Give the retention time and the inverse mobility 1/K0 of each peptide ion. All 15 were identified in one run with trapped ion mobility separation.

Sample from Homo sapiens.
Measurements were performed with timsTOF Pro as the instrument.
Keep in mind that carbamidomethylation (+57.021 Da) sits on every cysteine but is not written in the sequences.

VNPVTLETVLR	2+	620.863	65.9	0.936
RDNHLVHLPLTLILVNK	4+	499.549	70.1	0.801
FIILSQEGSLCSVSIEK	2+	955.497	75.4	1.149
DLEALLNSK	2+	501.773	62.1	0.849
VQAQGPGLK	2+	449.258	20.3	0.801
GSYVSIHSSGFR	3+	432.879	34.8	0.774
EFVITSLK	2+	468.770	55.1	0.850
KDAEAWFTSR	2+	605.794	38.9	0.913
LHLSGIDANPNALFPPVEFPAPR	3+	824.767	89.5	0.916
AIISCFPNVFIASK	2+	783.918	83.8	1.046
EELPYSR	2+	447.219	29.8	0.802
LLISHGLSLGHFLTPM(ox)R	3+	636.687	67.7	0.933
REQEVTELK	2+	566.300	17.8	0.888
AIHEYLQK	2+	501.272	13.6	0.842
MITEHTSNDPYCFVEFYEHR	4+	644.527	64.7	0.900